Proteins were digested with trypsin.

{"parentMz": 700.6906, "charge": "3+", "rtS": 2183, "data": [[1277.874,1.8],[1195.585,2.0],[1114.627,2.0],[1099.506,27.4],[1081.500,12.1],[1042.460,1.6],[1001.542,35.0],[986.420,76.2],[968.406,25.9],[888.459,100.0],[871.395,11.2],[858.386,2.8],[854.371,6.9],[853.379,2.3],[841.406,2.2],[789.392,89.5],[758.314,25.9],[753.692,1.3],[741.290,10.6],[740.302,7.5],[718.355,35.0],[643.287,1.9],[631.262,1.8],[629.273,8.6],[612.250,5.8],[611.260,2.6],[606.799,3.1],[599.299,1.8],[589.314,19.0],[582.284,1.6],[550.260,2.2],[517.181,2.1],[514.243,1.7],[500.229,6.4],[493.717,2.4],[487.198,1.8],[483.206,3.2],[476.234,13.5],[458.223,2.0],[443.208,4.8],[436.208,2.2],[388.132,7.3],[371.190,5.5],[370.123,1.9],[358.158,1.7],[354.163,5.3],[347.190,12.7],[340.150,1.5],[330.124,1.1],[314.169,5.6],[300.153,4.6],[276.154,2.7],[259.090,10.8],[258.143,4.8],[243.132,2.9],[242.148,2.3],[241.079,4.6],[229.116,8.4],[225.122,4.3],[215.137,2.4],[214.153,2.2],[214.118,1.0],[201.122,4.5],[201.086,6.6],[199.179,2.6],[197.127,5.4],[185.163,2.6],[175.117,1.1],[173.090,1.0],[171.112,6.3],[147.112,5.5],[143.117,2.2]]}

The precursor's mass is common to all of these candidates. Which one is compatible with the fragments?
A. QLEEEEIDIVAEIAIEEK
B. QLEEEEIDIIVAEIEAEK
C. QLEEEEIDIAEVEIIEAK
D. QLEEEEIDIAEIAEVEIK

Answer: B, QLEEEEIDIIVAEIEAEK. Ion types: b and y; matched: 13 for A, 18 for B, 12 for C and 11 for D.

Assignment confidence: 99%
Labelled peaks: 143.117 int VA-CO, 147.112 y1, 171.112 int VA, 173.090 int AE-CO, 201.086 int AE, 201.122 int ID-CO, 214.153 a2, 215.137 int LE-CO, 225.122 b2-NH3, 229.116 int ID, 241.079 int EE-H2O, 242.148 b2, 243.132 int LE, 258.143 y2-H2O, 259.090 int EE, 276.154 y2, 300.153 int VAE, 314.169 int AEI, 330.124 int EAE, 340.150 int EID-H2O, 347.190 y3, 354.163 b3-NH3, 358.158 int EID, 370.123 int EEE-H2O, 371.190 b3, 388.132 int EEE, 443.208 int AEIE, 458.223 y4-H2O, 476.234 y4, 483.206 b4-NH3, 487.198 int EEID, 500.229 b4, 589.314 y5, 611.260 b5-H2O, 612.250 b5-NH3, 629.273 b5, 718.355 y6, 740.302 b6-H2O, 741.290 b6-NH3, 758.314 b6, 789.392 y7, 853.379 b7-H2O, 854.371 b7-NH3, 871.395 b7, 888.459 y8, 968.406 b8-H2O, 986.420 b8, 1001.542 y9, 1081.500 b9-H2O, 1099.506 b9, 1114.627 y10